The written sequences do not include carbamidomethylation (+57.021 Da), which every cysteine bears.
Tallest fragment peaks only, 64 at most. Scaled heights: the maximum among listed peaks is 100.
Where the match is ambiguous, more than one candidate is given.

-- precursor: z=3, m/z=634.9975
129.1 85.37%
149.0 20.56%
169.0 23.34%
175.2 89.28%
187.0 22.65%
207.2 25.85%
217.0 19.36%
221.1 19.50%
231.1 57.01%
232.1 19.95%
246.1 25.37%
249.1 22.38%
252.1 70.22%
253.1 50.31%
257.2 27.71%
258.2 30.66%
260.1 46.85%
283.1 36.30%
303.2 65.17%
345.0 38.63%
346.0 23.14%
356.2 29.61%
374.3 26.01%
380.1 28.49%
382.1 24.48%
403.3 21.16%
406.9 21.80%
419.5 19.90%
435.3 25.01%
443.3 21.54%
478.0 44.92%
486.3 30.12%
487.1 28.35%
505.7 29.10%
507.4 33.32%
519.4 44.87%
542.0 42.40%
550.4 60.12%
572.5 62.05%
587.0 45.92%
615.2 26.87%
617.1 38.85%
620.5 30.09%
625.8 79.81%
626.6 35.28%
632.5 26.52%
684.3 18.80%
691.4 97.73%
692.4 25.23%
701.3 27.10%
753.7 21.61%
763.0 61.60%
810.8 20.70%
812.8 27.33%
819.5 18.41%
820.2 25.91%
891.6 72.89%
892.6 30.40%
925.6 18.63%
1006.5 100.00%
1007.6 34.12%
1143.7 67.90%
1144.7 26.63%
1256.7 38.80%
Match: KHNPAVLHDSIATSEQR
Certainty: 0.99
Lower-ranked matches: none
Molecular formula: C80H131N27O27
Error: -0.1 ppm
Bond coverage: 12 of 16
Protein: Acid phosphatase (FOXG_16878, A0A0J9W8R6)
Residues: 178-194
Species: Fusarium oxysporum
Neutral mass: 1901.971 Da
Assignments:
y9	1006.5
y6	691.4
y1	175.2
y8	891.6
y10	1143.7
y2	303.2
y10²⁺	572.5
b10²⁺	550.4
y4	519.4
y11	1256.7
y9 13C	1007.6
y8 13C	892.6
y5	620.5
y10 13C	1144.7
y6 13C	692.4
y10³⁺	382.1
y3²⁺	217.0
y15²⁺	819.5

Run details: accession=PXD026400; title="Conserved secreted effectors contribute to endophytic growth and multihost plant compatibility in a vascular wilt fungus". Source organism: Fusarium oxysporum f. sp. lycopersici 4287. The study looks for fungal effectors (Early Root Compatibility effectors) that Fusarium oxysporum secretes during early growth on host and non-host plant roots. Secreted proteins were profiled by LC-MS/MS from apoplastic fluid of infected tomato roots or from fungal culture filtrate. Only one run, likely a culture filtrate sample, is included here. Sample details: strain: 4287; extract: secreted proteins, 3 kDa cutoff concentrate, in-gel trypsin digest. The protease used was trypsin. Measurements were performed with LTQ Orbitrap Elite as the instrument. MS2 resolution: low (0.5 m/z tolerance).